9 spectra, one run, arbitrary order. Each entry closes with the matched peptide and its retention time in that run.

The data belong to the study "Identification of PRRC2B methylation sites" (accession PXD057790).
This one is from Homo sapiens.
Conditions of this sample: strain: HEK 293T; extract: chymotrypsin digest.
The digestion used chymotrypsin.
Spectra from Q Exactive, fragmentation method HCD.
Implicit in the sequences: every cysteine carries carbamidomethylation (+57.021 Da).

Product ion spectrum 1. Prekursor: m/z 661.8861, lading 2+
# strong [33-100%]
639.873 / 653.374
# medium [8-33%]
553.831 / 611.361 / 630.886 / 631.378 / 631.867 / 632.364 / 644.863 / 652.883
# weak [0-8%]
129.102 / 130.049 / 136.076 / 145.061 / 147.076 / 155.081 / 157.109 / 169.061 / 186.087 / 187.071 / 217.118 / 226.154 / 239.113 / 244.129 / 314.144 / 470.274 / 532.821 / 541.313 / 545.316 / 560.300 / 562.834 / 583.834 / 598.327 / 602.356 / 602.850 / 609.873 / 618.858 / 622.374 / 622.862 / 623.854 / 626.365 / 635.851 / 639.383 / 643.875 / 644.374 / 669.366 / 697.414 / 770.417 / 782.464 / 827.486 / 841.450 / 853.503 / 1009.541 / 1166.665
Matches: {"RQLVERAPRPT": "99%"}
Matched peaks: 217.118: y(2); 470.274: y(4); 541.313: y(5); 545.316: b(9)-NH3 2+; 553.831: b(9) 2+; 583.834: y(10) 2+; 602.356: b(10) 2+; 626.365: b(5); 652.883: precursor-H2O 2+; 653.374: precursor-NH3 2+; 697.414: y(6); 782.464: b(6); 853.503: b(7); 1166.665: y(10)
Retention time: 21.5 min

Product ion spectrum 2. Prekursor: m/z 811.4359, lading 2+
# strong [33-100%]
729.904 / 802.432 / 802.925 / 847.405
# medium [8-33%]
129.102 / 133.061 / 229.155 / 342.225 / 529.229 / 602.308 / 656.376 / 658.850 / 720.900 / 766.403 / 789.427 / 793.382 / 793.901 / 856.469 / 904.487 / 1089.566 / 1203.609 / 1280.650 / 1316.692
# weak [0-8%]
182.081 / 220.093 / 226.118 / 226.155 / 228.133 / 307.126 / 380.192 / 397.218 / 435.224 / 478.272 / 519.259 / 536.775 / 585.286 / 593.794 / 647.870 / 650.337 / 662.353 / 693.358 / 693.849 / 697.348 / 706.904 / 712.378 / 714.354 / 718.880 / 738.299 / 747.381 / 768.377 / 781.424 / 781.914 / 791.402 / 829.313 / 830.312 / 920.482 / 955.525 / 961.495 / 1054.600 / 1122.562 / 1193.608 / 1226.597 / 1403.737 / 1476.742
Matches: {"KGRSAINEVVTREY": "99%"}
Matched peaks: 182.081: y(1); 228.133: int(IN); 342.225: b(3); 478.272: b(9) 2+; 647.870: b(12)-NH3 2+; 656.376: b(12) 2+; 712.378: b(13)-NH3 2+; 718.880: y(12) 2+; 720.900: b(13) 2+; 747.381: y(13) 2+; 766.403: y(6); 802.432: precursor-H2O 2+; 802.925: precursor-NH3 2+; 856.469: b(8); 955.525: b(9); 1054.600: b(10); 1122.562: y(9); 1193.608: y(10); 1280.650: y(11); 1476.742: y(13)-NH3
Retention time: 29.4 min

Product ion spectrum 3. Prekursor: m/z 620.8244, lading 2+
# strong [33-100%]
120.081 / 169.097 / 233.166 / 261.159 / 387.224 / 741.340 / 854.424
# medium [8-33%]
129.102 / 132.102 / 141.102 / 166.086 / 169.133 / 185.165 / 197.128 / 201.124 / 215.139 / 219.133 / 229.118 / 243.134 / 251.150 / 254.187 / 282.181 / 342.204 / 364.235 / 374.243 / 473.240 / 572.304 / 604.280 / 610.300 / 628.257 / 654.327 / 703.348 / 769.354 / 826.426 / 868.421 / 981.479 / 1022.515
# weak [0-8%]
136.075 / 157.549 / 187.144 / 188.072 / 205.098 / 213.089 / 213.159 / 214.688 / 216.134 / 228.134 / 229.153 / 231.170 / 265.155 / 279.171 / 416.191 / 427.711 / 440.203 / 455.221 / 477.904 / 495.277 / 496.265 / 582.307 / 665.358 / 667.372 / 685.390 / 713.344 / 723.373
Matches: {"HLIMDMIPAIS": "99%"}
Matched peaks: 201.124: y(2)-H2O; 219.133: y(2); 251.150: b(2); 282.181: int(IPA); 364.235: b(3); 387.224: y(4); 427.711: b(7) 2+; 473.240: int(LIMD); 495.277: b(4); 582.307: a(5); 610.300: b(5); 713.344: a(6); 741.340: b(6); 826.426: a(7); 854.424: b(7); 1022.515: b(9)
Retention time: 56.8 min

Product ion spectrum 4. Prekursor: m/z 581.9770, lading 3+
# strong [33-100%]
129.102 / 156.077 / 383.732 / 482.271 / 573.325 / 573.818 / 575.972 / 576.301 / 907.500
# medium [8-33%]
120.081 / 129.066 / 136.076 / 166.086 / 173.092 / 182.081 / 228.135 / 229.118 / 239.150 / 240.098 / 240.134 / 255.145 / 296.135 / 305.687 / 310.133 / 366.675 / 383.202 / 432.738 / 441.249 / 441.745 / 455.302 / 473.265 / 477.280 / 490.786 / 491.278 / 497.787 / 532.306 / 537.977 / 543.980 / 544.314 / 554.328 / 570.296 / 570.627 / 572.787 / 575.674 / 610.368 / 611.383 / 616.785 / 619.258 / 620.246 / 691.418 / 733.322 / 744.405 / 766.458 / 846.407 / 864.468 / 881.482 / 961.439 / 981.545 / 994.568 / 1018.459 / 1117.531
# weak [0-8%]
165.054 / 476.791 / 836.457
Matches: {"QQENHIIDGVKVQVH": "99%"}
Matched peaks: 156.077: y(1); 228.135: int(VQ); 229.118: int(ID); 240.098: b(2)-NH3; 255.145: y(2); 305.687: y(5) 2+; 310.133: b(5)-H2O 2+; 366.675: b(6)-H2O 2+; 383.202: y(3); 383.732: y(7) 2+; 441.249: y(8) 2+; 482.271: y(4); 497.787: y(9) 2+; 554.328: y(10) 2+; 575.972: precursor-H2O 3+; 576.301: precursor-NH3 3+; 610.368: y(5); 619.258: b(5)-H2O; 620.246: b(5)-NH3; 733.322: b(6)-NH3; 744.405: y(13) 2+; 766.458: y(7); 846.407: b(7)-NH3; 881.482: y(8); 961.439: b(8)-NH3; 994.568: y(9); 1018.459: b(9)-NH3; 1117.531: b(10)-NH3
Retention time: 31.5 min

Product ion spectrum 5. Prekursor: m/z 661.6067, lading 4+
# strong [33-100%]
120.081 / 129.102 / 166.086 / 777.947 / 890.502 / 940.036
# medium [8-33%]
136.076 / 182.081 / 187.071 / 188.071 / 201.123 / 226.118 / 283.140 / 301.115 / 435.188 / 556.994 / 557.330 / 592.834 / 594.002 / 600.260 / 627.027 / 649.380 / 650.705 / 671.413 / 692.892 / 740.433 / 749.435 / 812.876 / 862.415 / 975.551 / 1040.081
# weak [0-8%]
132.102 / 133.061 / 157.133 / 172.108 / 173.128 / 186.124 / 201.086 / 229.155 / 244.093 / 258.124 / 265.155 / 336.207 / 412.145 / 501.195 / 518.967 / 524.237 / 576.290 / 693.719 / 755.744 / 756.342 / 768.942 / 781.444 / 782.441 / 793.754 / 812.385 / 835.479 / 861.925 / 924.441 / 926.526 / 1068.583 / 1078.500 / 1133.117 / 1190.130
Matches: {"KGKEKKEEQVISLGPQVAEGENVF": "99%"}
Matched peaks: 120.081: immonium F; 166.086: y(1); 173.128: int(IS-CO); 186.124: b(2); 187.071: int(EG); 201.086: int(AE); 201.123: int(IS); 226.118: int(PQ); 244.093: int(EN); 265.155: y(2); 283.140: int(GPQ); 301.115: int(GEN); 518.967: b(14) 3+; 592.834: b(10) 2+; 594.002: b(16) 3+; 627.027: b(17) 3+; 649.380: b(11) 2+; 650.705: b(18) 3+; 692.892: b(12) 2+; 693.719: b(19) 3+; 740.433: b(13)-H2O 2+; 749.435: b(13) 2+; 755.744: b(21) 3+; 768.942: b(14)-H2O 2+; 777.947: b(14) 2+; 793.754: b(22) 3+; 890.502: b(16) 2+; 940.036: b(17) 2+; 975.551: b(18) 2+; 1040.081: b(19) 2+; 1068.583: b(20) 2+; 1133.117: b(21) 2+; 1190.130: b(22) 2+
Retention time: 42.5 min

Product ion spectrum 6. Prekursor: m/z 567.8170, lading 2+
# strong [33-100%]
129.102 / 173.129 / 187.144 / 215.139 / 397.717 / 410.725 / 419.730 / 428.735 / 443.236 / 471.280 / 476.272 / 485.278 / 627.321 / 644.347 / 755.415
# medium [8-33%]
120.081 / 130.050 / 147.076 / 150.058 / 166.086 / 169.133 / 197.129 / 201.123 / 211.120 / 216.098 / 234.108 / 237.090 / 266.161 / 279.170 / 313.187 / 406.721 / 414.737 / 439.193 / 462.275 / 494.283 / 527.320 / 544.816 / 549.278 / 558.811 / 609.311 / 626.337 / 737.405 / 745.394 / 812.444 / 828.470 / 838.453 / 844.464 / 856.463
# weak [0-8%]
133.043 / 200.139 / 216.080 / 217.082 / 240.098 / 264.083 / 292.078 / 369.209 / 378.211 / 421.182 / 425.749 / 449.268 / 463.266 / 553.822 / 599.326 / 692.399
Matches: {"ARSQPSKTLF": "99%"}
Matched peaks: 120.081: immonium F; 166.086: y(1); 187.144: int(TL-CO); 197.129: int(TL-H2O); 211.120: b(2)-NH3; 215.139: int(TL); 216.098: int(SQ); 279.170: y(2); 313.187: int(PSK); 369.209: b(7)-H2O 2+; 378.211: b(7) 2+; 419.730: b(8)-H2O 2+; 428.735: b(8) 2+; 443.236: b(4); 476.272: b(9)-H2O 2+; 485.278: b(9) 2+; 527.320: int(PSKTL); 558.811: precursor-H2O 2+; 599.326: a(6); 609.311: b(6)-H2O; 627.321: b(6); 692.399: y(6); 737.405: b(7)-H2O; 755.415: b(7); 828.470: a(8); 838.453: b(8)-H2O; 856.463: b(8)
Retention time: 28.7 min

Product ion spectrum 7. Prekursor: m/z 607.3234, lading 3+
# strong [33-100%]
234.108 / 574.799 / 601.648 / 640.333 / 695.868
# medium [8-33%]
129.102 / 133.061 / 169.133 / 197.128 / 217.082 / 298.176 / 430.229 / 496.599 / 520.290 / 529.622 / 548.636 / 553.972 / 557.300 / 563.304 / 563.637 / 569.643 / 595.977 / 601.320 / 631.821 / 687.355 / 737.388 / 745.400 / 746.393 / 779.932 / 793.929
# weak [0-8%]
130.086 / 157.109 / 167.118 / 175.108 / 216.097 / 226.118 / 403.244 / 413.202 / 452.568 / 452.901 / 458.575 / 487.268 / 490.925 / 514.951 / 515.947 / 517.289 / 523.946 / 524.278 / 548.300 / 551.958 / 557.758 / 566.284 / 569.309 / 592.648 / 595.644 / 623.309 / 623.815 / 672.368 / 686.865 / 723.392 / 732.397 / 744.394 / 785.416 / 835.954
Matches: {"RHIRLENNDNKPVTN": "99%"}
Matched peaks: 133.061: y(1); 169.133: int(PV-CO); 197.128: int(PV); 216.097: y(2)-H2O; 217.082: y(2)-NH3; 234.108: y(2); 298.176: int(PVT); 403.244: b(6) 2+; 413.202: y(4)-NH3; 430.229: y(4); 517.289: b(8) 2+; 566.284: b(9)-NH3 2+; 574.799: b(9) 2+; 601.320: precursor-H2O 3+; 601.648: precursor-NH3 3+; 623.309: b(10)-NH3 2+; 623.815: b(10)-NH3 2+ M+1; 631.821: b(10) 2+; 672.368: y(6); 686.865: b(11)-H2O 2+; 687.355: b(11)-NH3 2+; 695.868: b(11) 2+; 744.394: b(12) 2+; 785.416: b(13)-NH3 2+; 793.929: b(13) 2+
Retention time: 20.2 min

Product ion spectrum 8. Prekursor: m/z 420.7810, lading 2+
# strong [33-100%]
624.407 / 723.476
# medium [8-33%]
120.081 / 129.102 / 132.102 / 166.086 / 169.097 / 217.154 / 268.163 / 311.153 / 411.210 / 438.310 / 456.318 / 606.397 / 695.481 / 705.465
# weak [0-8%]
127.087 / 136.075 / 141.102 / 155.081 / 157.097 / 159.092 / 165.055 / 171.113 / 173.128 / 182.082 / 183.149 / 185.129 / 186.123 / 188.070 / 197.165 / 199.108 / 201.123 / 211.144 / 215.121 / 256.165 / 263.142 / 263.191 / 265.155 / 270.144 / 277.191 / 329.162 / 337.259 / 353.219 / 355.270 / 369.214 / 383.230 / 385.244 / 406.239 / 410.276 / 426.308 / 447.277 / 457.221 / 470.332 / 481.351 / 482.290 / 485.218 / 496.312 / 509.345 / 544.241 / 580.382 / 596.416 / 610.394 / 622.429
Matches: {"KLITPAVV": "99%"}
Matched peaks: 141.102: int(PA-CO); 169.097: int(PA); 171.113: int(AV); 199.108: int(TP); 217.154: y(2); 270.144: int(TPA); 277.191: b(5) 2+; 337.259: b(3)-H2O; 355.270: b(3); 369.214: int(TPAV); 383.230: int(ITPA); 385.244: y(4); 438.310: b(4)-H2O; 456.318: b(4); 596.416: a(6); 606.397: b(6)-H2O; 624.407: b(6); 695.481: a(7); 705.465: b(7)-H2O; 723.476: b(7)
Retention time: 38.7 min

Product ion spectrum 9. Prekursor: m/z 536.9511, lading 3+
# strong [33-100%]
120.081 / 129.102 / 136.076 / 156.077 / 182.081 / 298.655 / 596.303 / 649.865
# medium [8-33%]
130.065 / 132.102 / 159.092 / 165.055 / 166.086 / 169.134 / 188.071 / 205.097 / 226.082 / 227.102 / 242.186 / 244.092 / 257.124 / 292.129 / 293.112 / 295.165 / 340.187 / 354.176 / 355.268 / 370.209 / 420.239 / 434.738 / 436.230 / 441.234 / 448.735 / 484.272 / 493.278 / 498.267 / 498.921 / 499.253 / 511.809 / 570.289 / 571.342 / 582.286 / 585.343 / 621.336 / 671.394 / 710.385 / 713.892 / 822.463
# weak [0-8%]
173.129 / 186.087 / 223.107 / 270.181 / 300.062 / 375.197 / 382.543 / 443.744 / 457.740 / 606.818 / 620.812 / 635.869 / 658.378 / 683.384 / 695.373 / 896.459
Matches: {"ENVKEKWVPEITH": "99%"}
Matched peaks: 156.077: y(1); 159.092: immonium W; 226.082: b(2)-H2O; 244.092: b(2); 257.124: y(2); 298.655: y(5) 2+; 340.187: int(PEI); 370.209: y(3); 441.234: y(7) 2+; 448.735: b(7)-H2O 2+; 457.740: b(7) 2+; 498.267: b(8)-H2O 2+; 499.253: y(4); 582.286: b(5)-H2O; 596.303: y(5); 683.384: y(11) 2+; 695.373: y(6); 710.385: b(6)-H2O; 896.459: b(7)-H2O
Retention time: 33.6 min